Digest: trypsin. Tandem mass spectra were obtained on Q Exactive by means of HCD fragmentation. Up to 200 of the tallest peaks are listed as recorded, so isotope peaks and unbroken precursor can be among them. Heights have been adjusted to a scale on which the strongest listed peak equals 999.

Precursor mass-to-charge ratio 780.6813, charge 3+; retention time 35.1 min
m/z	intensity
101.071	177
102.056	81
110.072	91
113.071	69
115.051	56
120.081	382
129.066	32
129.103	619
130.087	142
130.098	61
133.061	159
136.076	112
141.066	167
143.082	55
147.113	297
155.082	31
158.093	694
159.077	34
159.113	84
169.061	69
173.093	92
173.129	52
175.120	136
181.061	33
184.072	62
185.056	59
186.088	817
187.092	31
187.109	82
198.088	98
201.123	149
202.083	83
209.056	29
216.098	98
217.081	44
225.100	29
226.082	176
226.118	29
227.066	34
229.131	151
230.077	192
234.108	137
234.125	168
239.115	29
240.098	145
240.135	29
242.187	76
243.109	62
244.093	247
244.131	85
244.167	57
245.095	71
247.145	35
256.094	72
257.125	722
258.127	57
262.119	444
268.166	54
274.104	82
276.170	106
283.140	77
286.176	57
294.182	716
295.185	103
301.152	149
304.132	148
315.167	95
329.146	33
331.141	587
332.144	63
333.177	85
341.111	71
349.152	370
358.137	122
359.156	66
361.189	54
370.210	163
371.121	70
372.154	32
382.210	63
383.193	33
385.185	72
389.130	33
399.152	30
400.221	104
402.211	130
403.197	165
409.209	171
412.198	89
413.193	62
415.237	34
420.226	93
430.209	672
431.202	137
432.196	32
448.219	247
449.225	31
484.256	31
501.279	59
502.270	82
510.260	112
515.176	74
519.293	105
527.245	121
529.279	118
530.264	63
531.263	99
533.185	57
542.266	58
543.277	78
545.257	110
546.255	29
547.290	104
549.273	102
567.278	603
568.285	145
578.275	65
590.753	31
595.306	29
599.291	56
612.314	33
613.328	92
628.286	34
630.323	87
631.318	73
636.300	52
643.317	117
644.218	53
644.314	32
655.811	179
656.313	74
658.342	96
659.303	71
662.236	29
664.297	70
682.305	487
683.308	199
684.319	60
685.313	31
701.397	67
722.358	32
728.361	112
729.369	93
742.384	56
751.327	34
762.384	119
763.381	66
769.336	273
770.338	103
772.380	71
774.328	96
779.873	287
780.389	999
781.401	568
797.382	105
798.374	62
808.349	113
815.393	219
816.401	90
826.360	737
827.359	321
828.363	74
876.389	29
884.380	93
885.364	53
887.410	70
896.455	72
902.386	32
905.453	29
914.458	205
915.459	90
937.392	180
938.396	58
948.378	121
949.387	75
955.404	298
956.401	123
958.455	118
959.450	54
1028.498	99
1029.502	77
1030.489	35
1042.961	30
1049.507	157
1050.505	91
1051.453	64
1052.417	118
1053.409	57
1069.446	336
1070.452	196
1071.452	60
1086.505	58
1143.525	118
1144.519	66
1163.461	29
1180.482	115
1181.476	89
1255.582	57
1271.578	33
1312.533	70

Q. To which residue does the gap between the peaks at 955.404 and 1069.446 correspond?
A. Gap of 114.042 observed, consistent with residue mass 114.043 for asparagine (N).

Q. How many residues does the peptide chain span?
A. 22 residues in total.

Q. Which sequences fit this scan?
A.
#1 NAALKDDSVNDQNEGSN[Deamidated]GTDFK (near certain, 99%)

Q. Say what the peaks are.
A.
m/z 101.071: Imm-Q
m/z 102.056: Imm-E
m/z 120.081: Imm-F
m/z 129.103: y(1)-H2O
m/z 130.087: y(1)-NH3
m/z 141.066: internal GT-H2O
m/z 143.082: internal AA
m/z 147.113: y(1)
m/z 158.093: a(2)
m/z 159.077: internal GT
m/z 159.113: internal SV-CO
m/z 169.061: b(2)-NH3
m/z 186.088: b(2)
m/z 187.092: b(2) 13C
m/z 187.109: internal SV
m/z 202.083: internal ND-CO
m/z 216.098: internal DQ-CO
m/z 217.081: internal TD
m/z 229.131: a(3)
m/z 230.077: internal ND
m/z 239.115: b(3)-H2O
m/z 240.098: b(3)-NH3
m/z 242.187: internal LK
m/z 243.109: internal QN
m/z 244.093: internal DQ
m/z 244.131: internal KD
m/z 245.095: internal DQ 13C
m/z 256.094: internal EGS-H2O
m/z 257.125: b(3)
m/z 258.127: b(3) 13C
m/z 274.104: internal EGS
m/z 276.170: y(2)-H2O
m/z 283.140: internal SVN-H2O
m/z 294.182: y(2)
m/z 295.185: y(2) 13C
m/z 301.152: internal SVN
m/z 329.146: internal VND
m/z 358.137: internal NDQ
m/z 359.156: internal KDD
m/z 370.210: b(4)
m/z 372.154: internal QNE
m/z 389.130: internal EGSN[Deamidated]
m/z 409.209: y(3)
m/z 510.260: y(4)
m/z 549.273: y(5)-H2O
m/z 567.278: y(5)
m/z 568.285: y(5) 13C
m/z 613.328: b(6)
m/z 636.300: b(12) 2+
m/z 664.297: y(6)-H2O
m/z 682.305: y(6)
m/z 683.308: y(6) 13C
m/z 728.361: b(7)
m/z 729.369: b(7) 13C
m/z 751.327: y(7)-H2O
m/z 769.336: y(7)
m/z 770.338: y(7) 13C
m/z 797.382: b(8)-H2O
m/z 808.349: y(8)-H2O
m/z 815.393: b(8)
m/z 816.401: b(8) 13C
m/z 826.360: y(8)
m/z 827.359: y(8) 13C
m/z 828.363: y(8) 13C2
m/z 896.455: b(9)-H2O
m/z 914.458: b(9)
m/z 915.459: b(9) 13C
m/z 937.392: y(9)-H2O
m/z 938.396: y(9)-H2O 13C
m/z 955.404: y(9)
m/z 956.401: y(9) 13C
m/z 1028.498: b(10)
m/z 1029.502: b(10) 13C
m/z 1052.417: y(10)-NH3
m/z 1069.446: y(10)
m/z 1070.452: y(10) 13C
m/z 1071.452: y(10) 13C2
m/z 1143.525: b(11)
m/z 1144.519: b(11) 13C
m/z 1180.482: y(11)-NH3
m/z 1181.476: y(11)-NH3 13C
m/z 1271.578: b(12)
m/z 1312.533: y(12)

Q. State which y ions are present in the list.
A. y1, y2, y3, y4, y5, y6, y7, y8, y9, y10 and y12.